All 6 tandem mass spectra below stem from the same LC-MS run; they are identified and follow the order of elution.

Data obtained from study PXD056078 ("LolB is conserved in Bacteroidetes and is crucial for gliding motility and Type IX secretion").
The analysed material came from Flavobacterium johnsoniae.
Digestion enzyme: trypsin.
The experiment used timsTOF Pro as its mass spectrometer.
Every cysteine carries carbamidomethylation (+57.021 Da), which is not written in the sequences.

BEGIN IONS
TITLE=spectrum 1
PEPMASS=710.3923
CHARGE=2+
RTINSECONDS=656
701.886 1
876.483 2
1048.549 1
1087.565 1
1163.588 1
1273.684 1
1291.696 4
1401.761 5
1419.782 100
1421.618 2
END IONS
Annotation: prec-NH3^2 (701.886), y(9) (876.483), y(11) (1048.549), y(12) (1163.588), b(13) (1273.684), y(13) (1291.696), prec (1419.782)
Suggested sequence: KKDATGSVSQISAK
Match confidence: 0.90
Mods: none; Monoisotopic mass: 1418.7729 Da

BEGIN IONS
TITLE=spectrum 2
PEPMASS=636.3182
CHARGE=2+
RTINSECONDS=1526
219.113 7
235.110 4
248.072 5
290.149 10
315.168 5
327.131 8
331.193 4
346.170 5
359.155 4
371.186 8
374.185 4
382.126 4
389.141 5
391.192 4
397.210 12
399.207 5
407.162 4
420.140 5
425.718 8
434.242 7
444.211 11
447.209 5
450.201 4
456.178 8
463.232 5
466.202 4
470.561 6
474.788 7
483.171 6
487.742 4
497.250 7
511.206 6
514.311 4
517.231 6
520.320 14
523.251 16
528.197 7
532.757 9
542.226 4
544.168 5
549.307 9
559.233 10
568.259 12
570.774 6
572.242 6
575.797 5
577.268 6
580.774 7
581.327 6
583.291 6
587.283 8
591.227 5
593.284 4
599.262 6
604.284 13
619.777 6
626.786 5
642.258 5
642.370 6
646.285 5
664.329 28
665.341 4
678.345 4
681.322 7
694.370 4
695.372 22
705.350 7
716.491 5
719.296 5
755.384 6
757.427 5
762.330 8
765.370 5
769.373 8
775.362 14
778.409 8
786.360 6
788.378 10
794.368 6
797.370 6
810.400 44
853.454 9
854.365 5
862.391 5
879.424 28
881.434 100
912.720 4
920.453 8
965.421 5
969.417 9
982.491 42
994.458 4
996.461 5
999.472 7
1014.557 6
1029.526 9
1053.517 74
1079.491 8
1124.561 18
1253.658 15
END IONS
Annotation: b(2) (219.113), b(3) (290.149), internal-AATA (315.168), internal-ATAD (359.155), b(4) (391.192), y(3) (397.210), b(6) (577.268), y(5) (581.327), y(6)-NH3 (678.345), y(6) (695.372), b(8) (762.330), y(7) (810.400), y(8) (881.434), y(9) (982.491), y(10) (1053.517), y(11) (1124.561)
Suggested sequence: FAATADNAISYK
Match confidence: 0.99
Mods: none; Monoisotopic mass: 1270.6194 Da; Source protein: Beta-glucanase, GH16 family (SAMN05444388_105180, A0A1M5P0C6)

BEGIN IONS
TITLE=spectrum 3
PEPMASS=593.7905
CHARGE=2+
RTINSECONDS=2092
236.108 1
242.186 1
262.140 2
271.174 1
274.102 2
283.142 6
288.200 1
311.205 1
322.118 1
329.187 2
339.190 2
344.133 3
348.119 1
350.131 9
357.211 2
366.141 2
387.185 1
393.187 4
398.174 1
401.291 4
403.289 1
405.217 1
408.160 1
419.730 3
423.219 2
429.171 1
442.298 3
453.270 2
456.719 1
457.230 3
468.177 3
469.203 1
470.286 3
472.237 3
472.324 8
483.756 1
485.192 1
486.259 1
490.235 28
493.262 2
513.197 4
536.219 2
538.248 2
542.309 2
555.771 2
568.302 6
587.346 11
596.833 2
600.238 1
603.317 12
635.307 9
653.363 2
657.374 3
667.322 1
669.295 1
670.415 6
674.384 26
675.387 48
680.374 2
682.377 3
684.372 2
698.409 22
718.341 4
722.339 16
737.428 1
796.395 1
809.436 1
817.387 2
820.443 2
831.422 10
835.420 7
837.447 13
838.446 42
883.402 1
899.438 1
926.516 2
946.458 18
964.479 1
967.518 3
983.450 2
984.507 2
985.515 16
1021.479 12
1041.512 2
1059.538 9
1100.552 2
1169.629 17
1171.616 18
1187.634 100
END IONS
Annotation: y(2)-NH3 (271.174), y(2) (288.200), y(6)-NH3^2 (329.187), b(3) (350.131), y(3) (401.291), y(4) (472.324), y(8)-H2O^2 (483.756), b(4) (513.197), y(5) (587.346), b(5) (600.238), y(6) (674.384), y(7) (837.447), y(8) (984.507)
Suggested sequence: SDFYSDAIIR
Match confidence: 0.90
Mods: none; Monoisotopic mass: 1185.5666 Da; Source protein: Putative MetA-pathway of phenol degradation (SAMN05444388_105168, A0A1M5NYD2)
Likely also present: KLDLDIPMDK/2 at m/z 594.32, with b(2) (242.186), y(2) (262.140), b(3) (357.211), y(4) (490.235), y(5) (603.317), b(6) (698.409), y(6) (718.341), y(7) (831.422), y(8) (946.458), y(9) (1059.538)

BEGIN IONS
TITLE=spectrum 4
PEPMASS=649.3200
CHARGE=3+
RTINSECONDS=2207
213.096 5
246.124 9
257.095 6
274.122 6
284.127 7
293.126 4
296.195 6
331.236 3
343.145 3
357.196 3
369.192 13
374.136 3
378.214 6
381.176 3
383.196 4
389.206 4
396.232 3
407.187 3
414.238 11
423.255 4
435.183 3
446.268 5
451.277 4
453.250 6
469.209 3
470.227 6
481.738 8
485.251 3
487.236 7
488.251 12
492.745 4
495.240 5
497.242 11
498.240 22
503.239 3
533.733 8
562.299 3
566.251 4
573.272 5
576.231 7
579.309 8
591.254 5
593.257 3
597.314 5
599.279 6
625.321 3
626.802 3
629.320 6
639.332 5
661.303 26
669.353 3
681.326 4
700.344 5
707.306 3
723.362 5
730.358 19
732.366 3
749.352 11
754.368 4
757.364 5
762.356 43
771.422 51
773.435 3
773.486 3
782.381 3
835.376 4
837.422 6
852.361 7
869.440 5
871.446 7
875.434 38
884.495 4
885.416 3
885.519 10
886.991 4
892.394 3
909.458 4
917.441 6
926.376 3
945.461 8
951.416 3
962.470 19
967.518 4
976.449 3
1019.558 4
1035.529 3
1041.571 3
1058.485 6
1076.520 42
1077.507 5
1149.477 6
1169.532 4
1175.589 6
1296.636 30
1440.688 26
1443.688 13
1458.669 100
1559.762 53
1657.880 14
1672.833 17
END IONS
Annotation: a(2) (246.124), b(2) (274.122), y(3) (369.192), internal-VNSL (414.238), y(8)^2 (481.738), b(4) (488.251), y(4) (498.240), y(5) (661.303), y(12)^2 (681.326), b(6) (700.344), y(6) (762.356), y(7) (875.434), y(8)-NH3 (945.461), y(8) (962.470), y(9)-H2O (1058.485), y(9) (1076.520), y(10) (1175.589), y(13)-H2O (1440.688), y(13) (1458.669), y(14) (1559.762), y(15) (1672.833)
Suggested sequence: ICLTPDAVNSLTYEGHR
Match confidence: 0.99
Mods: only the fixed ones; Monoisotopic mass: 1944.9364 Da

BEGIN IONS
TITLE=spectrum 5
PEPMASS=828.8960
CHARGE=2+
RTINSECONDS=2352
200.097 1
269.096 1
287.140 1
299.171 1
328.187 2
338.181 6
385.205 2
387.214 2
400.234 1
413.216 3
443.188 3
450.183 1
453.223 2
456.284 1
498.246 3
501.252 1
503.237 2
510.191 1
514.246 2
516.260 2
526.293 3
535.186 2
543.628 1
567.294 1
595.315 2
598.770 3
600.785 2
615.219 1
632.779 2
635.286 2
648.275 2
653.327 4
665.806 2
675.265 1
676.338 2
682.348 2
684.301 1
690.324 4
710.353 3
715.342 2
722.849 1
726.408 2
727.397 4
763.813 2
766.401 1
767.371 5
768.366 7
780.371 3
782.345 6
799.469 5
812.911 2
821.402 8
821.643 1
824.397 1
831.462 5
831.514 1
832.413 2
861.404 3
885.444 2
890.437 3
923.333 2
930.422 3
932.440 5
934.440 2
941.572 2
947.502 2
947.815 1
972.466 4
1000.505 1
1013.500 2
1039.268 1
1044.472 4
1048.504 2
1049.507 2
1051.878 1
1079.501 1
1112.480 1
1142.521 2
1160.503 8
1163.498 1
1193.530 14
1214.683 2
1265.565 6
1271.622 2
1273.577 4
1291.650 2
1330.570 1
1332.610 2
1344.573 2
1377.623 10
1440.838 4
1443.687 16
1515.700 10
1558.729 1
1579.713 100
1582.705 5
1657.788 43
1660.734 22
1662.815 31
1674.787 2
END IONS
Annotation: b(3) (328.187), y(2) (338.181), b(4) (385.205), b(6)-H2O (595.315), y(5) (653.327), y(6) (767.371), b(8) (890.437), y(7) (930.422), y(8) (1044.472)
Suggested sequence: VDLGLDNYNSLDYR
Match confidence: 0.90
Mods: none; Monoisotopic mass: 1655.7791 Da; Source protein: TonB-linked outer membrane protein, SusC/RagA family (SAMN05444388_103166, A0A1M5KPX7)

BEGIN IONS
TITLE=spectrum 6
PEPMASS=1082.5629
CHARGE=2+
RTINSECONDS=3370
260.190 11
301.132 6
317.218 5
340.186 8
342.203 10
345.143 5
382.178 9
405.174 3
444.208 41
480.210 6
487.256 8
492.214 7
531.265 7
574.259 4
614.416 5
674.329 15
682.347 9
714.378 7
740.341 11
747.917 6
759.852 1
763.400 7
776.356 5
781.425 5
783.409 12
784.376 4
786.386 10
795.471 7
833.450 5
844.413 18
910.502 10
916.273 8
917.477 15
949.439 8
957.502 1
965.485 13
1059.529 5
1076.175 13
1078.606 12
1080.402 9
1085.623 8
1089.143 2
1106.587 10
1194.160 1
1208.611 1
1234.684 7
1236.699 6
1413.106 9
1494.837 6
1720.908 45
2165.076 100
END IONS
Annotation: y(3) (317.218), internal-PEI (340.186), b(4) (345.143), b(5) (444.208), internal-PEIF (487.256), y(6) (614.416), y(14)^2 (747.917), y(17)^2 (910.502), y(12) (1234.684), y(14) (1494.837), y(16) (1720.908)
Suggested sequence: TDGAVPEIFGANYNTLLAGIK
Match confidence: 0.90
Mods: none; Monoisotopic mass: 2163.1212 Da